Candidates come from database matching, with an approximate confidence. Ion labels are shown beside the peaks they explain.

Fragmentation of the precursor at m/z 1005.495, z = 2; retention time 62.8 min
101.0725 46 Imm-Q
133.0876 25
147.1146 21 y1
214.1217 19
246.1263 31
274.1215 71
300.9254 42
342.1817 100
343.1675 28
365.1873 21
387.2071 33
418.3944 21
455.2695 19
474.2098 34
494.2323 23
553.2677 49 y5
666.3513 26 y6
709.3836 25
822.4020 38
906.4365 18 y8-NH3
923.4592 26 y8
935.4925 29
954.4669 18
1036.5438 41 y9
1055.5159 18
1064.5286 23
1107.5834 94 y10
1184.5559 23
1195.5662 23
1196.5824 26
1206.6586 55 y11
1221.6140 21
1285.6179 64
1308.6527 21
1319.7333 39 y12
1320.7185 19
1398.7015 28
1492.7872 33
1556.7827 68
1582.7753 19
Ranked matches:
1. GEDSNGMLVALQEIGFDSK | 90%
Matched intensity: 30% | Backbone bonds with an ion: 8 of 18 | Neutral mass: 2008.975 Da | Residues the ladder does not order: G1-M7, Q12-E13, G15-S18

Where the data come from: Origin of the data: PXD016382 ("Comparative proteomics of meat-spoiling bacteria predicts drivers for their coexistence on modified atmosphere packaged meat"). The sample: material: bacterial cells; medium: meat simulation medium; time: exponential growth phase. Cleaved with trypsin. Precursors were fragmented using HCD; instrument: Q Exactive HF-X.